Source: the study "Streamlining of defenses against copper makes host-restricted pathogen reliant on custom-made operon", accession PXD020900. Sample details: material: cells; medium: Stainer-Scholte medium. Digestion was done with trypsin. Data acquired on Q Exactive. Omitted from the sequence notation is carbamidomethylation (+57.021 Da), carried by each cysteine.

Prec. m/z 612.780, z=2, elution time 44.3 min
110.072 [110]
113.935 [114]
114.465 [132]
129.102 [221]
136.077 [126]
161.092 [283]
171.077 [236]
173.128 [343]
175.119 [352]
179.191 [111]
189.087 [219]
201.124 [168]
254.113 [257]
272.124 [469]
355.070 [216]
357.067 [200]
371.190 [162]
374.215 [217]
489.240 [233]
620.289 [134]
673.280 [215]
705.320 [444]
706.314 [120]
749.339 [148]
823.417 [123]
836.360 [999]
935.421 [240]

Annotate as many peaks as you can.
175.12  y(1)
374.22  y(3)
489.24  y(4)
705.32  y(6)
836.36  y(7)
935.42  y(8)
189.09  b(2)
171.08  b(2)-H2O
272.12  b(3)-H2O
371.19  b(4)-H2O
161.09  a(2)
173.13  int. TV-CO
201.12  int. TV

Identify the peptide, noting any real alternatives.
* TSTVMTDDQAR (99%)

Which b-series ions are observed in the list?
b2.